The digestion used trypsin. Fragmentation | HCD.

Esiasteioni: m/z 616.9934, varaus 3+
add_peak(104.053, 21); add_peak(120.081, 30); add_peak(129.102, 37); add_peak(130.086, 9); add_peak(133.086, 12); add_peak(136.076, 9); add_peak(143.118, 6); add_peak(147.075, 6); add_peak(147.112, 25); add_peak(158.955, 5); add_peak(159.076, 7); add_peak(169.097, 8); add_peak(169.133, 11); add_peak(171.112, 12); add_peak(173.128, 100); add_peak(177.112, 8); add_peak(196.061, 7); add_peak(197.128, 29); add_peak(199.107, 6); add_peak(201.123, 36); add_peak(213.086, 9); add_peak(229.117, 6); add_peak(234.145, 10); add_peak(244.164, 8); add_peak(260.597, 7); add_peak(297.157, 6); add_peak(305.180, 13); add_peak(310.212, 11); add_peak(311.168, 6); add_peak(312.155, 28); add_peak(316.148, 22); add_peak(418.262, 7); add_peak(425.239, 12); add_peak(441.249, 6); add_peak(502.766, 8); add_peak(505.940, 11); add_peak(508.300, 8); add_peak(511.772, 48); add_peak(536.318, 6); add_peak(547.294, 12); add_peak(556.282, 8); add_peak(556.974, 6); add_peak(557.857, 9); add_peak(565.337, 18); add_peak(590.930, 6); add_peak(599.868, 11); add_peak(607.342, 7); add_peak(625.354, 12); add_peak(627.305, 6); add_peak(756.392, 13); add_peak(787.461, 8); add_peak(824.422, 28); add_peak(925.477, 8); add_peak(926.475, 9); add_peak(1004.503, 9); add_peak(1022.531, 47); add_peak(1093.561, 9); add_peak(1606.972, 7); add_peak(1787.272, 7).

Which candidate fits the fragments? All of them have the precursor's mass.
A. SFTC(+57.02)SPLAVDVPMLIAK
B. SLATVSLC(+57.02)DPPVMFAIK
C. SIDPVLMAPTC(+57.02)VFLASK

Answer: C
Matched b and y fragment ions: 1 for A, 3 for B and 15 for C.

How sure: 99%
What each peak is: 104.053 [imm(M)]; 120.081 [imm(F)]; 129.102 [y1-H2O]; 130.086 [y1-NH3]; 147.112 [y1]; 159.076 [int AS]; 169.097 [int AP]; 169.133 [int PV-CO]; 171.112 [int PT-CO]; 173.128 [a2]; 197.128 [int PV]; 199.107 [int PT]; 201.123 [b2]; 213.086 [int DP]; 229.117 [int ID]; 234.145 [y2]; 305.180 [y3]; 310.212 [int PVL]; 312.155 [int DPV]; 316.148 [b3]; 418.262 [y4]; 425.239 [int IDPV]; 441.249 [int PVLM]; 502.766 [y9-H2O++]; 511.772 [y9++]; 547.294 [y10++]; 565.337 [y5]; 607.342 [b6-H2O]; 625.354 [b6]; 756.392 [b7]; 824.422 [y7]; 925.477 [y8]; 926.475 [y8 iso1]; 1022.531 [y9]; 1093.561 [y10]